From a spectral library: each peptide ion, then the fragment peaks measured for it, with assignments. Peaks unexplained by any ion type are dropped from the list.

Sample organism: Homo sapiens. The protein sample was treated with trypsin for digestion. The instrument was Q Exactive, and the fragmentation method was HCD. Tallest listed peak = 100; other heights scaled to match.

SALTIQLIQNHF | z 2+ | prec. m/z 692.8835
• 101.071   17 <immonium Q>
• 110.071   27 <immonium H>
• 120.080   56 <immonium F>
• 131.081   28 <a2>
• 159.076   52 <b2>
• 187.143   35 <int LT-CO>
• 197.128   25 <int LT-H2O>
• 215.138   43 <int LT>
• 242.149   23 <int IQ>
• 252.108   11 <int NH>
• 272.159   42 <b3>
• 303.144   39 <y2>
• 343.197   13 <int TIQ>
• 355.196   100 <b4-H2O>
• 355.232   10 <int IQL>
• 373.207   54 <b4>
• 417.186   33 <y3>
• 468.278   31 <b5-H2O>
• 527.233   14 <y4-H2O>
• 528.218   27 <y4-NH3>
• 545.245   32 <y4>
• 658.328   56 <y5>
• 771.411   51 <y6>
• 882.445   61 <y7-NH3>
• 899.469   39 <y7>
• 1012.552   35 <y8>
• 1113.599   34 <y9>
Posterior probability: 99%

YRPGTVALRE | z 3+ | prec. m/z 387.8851
• 102.055   13 <immonium E>
• 136.075   23 <immonium Y>
• 244.644   6 <y4^2>
• 287.133   11 <y2-NH3>
• 303.143   22 <b2-NH3>
• 304.160   14 <y2>
• 320.170   13 <b2>
• 341.227   5 <int ALR>
• 417.243   40 <y3>
• 488.281   100 <y4>
• 547.296   16 <a5>
• 557.281   26 <b5-H2O>
• 575.291   40 <b5>
• 587.350   24 <y5>
• 674.365   12 <b6>
Posterior probability: 99%